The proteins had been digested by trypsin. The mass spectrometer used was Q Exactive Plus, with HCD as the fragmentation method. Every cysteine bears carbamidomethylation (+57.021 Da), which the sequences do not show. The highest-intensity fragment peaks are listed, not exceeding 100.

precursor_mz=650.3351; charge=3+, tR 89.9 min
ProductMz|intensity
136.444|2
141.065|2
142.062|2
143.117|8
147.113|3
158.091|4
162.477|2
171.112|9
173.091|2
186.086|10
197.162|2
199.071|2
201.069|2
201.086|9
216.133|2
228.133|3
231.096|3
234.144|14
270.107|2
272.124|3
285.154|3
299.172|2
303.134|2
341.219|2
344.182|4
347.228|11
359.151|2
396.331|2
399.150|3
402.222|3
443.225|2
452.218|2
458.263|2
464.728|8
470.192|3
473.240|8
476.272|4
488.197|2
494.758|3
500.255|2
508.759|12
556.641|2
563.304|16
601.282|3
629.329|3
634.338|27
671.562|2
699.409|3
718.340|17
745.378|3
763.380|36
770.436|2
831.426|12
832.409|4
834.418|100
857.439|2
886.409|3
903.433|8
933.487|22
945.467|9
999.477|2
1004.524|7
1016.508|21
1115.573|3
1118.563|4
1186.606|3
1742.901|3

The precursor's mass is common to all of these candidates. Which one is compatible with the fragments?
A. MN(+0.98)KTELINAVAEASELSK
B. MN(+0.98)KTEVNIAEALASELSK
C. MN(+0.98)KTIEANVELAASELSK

Answer: A

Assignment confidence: very likely
Peak labels: y8 at 834.418, y7 at 763.380, y6 at 634.338, y9 at 933.487, b9 at 1016.508, b6 at 718.340, y5 at 563.304, y2 at 234.144, b9++ at 508.759, b7 at 831.426, y3 at 347.228, NA internal at 186.086, b8 at 945.467, AE internal at 201.086, AV internal at 171.112, b8-NH3++ at 464.728, b8++ at 473.240, AV-CO internal at 143.117, y10 at 1004.524, TEL internal at 344.182, y11 at 1118.563, NA-CO internal at 158.091, y4 at 476.272, y1 at 147.113, IN internal at 228.133, NAV internal at 285.154, y7-H2O at 745.378, b10 at 1115.573, TE internal at 231.096, AEA internal at 272.124, b11 at 1186.606, INA internal at 299.172, b9-NH3 at 999.477, AE-CO internal at 173.091, y4-H2O at 458.263, LIN internal at 341.219, b5++ at 303.134, y2-H2O at 216.133